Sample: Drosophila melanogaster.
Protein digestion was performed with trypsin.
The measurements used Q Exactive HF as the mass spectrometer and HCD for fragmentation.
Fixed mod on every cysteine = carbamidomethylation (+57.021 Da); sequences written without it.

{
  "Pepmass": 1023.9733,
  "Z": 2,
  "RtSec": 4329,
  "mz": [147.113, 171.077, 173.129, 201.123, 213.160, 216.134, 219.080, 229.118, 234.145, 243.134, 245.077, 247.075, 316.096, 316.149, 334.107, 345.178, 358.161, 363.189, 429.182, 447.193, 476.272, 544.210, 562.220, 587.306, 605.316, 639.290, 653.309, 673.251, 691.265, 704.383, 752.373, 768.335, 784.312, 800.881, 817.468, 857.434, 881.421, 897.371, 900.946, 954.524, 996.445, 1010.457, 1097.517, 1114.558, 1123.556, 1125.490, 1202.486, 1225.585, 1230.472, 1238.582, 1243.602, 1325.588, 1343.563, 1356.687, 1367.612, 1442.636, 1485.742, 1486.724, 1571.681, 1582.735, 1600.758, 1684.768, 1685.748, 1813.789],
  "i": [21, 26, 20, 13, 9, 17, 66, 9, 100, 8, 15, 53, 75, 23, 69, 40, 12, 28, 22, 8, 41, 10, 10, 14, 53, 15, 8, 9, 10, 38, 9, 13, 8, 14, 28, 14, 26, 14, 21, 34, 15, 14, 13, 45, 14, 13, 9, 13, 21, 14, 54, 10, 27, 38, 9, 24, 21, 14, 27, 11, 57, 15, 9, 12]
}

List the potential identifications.
DMSIDELECHLVELESK
Match confidence: confident

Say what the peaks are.
- y1, 147.113
- internal SI-CO, 173.129
- internal SI, 201.123
- internal LV, 213.160
- y2-H2O, 216.134
- a2, 219.080
- internal ID, 229.118
- y2, 234.145
- internal EL, 243.134
- internal DE, 245.077
- b2, 247.075
- b3-H2O, 316.096
- internal SID, 316.149
- b3, 334.107
- y3-H2O, 345.178
- internal IDE, 358.161
- y3, 363.189
- b4-H2O, 429.182
- b4, 447.193
- y4, 476.272
- b5-H2O, 544.210
- b5, 562.220
- y5-H2O, 587.306
- y5, 605.316
- b6-H2O, 673.251
- b6, 691.265
- y6, 704.383
- y13 2+, 800.881
- y7, 817.468
- y15 2+, 900.946
- y8, 954.524
- y9, 1114.558
- a10, 1202.486
- y10-H2O, 1225.585
- b10, 1230.472
- y10, 1243.602
- b11, 1343.563
- y11, 1356.687
- b12, 1442.636
- y12, 1485.742
- b13, 1571.681
- y13-H2O, 1582.735
- y13, 1600.758
- b14, 1684.768
- b15, 1813.789

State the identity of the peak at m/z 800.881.
The peak at m/z 800.881 is y13 2+: the last 13 residues (DELECHLVELESK), charge 2+.

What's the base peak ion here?
m/z 234.145 is due to y2, that is, the last 2 residues (SK), charge 1+.